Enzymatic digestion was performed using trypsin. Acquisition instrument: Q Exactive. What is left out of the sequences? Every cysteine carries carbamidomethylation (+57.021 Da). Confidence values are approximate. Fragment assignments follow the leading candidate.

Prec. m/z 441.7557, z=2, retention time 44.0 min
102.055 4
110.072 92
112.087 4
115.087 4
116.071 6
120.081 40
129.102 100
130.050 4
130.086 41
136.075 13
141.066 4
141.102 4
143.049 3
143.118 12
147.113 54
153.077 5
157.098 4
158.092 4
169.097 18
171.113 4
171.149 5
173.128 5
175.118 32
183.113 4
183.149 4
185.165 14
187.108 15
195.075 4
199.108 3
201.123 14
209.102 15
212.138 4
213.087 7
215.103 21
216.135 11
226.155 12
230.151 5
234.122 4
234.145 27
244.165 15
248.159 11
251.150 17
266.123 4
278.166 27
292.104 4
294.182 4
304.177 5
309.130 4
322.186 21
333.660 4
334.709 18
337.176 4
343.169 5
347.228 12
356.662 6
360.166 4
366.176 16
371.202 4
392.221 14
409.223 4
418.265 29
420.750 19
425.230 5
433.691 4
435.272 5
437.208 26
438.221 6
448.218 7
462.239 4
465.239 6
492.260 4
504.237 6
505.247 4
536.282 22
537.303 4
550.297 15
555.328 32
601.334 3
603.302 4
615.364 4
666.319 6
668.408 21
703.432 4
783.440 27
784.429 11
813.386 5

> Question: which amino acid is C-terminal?
K = lysine.

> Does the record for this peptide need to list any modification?
No reportable modification.

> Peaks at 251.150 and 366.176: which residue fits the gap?
The distance between the peaks is 115.026, which fits the residue mass of aspartate (D), 115.027.

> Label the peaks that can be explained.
{"y1 +K": 147.113, "y2 +S": 234.145, "y3 +L": 347.228, "y4 +A": 418.265, "b2 +LH": 251.150, "b3 +D": 366.176, "b5 +VA": 536.282, "y1-H2O": 129.102, "y1-NH3": 130.086, "y2-H2O": 216.135, "y4-NH3(2+)": 201.123, "imm(H)": 110.072}

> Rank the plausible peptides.
LHDVALSK
Chance of being right: 98%